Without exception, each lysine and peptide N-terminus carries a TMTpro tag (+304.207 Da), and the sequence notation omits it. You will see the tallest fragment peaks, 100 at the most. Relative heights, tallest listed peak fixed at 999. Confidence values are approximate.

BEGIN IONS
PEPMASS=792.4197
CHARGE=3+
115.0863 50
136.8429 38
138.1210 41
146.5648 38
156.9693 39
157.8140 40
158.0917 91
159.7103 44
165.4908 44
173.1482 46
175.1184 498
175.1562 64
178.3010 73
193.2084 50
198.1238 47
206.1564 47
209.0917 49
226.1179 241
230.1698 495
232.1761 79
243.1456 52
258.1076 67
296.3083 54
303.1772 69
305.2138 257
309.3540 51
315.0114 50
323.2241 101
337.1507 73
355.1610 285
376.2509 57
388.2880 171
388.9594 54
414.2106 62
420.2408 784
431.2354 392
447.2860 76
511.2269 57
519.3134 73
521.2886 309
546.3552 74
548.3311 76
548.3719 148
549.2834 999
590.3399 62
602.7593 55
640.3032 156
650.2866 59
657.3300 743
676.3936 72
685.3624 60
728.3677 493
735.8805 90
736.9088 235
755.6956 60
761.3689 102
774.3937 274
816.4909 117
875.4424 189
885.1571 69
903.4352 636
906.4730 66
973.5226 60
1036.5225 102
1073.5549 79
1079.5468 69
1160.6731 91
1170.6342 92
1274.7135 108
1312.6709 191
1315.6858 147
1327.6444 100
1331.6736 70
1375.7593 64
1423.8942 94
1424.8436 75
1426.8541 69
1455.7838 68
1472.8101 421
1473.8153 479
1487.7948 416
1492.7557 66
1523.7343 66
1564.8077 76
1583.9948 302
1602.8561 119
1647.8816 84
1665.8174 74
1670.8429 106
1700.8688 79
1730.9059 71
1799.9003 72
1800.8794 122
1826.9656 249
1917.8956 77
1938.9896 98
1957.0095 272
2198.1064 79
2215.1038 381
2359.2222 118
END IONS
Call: DEPQEPTNKAPEQQR
Posterior probability: 99%
Modifications: only the fixed ones; Elemental formula: C88[13C]14H165N25[15N]4O35; Explained intensity: 57%; Bonds covered: 12 of 14; From protein: Nucleoprotein TPR (Tpr, F6ZDS4); Residues: 1699-1713; Taxon: Mus musculus; Observed mass: 2374.237 Da; Order taken from the database: P3-Q4, P11-E12
Explained peaks: 175.1184 y1, 303.1772 y2, 431.2354 y3, 657.3300 y5, 728.3677 y6, 1160.6731 y7, 1274.7135 y8, 1375.7593 y9, 1472.8101 y10, 736.9088 y10²⁺, 1826.9656 y13, 420.2408 b1, 549.2834 b2, 774.3937 b4, 903.4352 b5, 1647.8816 b9, 158.0917 y1-NH3, 414.2106 y3-NH3, 640.3032 y5-NH3, 1455.7838 y10-NH3, 1938.9896 y14-NH3, 521.2886 a2, 875.4424 a5, 198.1238 int(PQ-CO), 226.1179 int(PQ), 258.1076 int(QE), 337.1507 int(EPQ-H2O), 355.1610 int(EPQ), 816.4909 int(PTNKA), 305.2138 cleaved tag, 1473.8153 y10+i

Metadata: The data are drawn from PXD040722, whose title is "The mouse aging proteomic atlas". The analysed material came from Mus musculus. Recorded for this sample: strain: C57BL/6J; genotype: wild type; mixed in run: ages 6, 15, 24 and 30 months. Protein cleavage by trypsin. Measured on Orbitrap Fusion Lumos.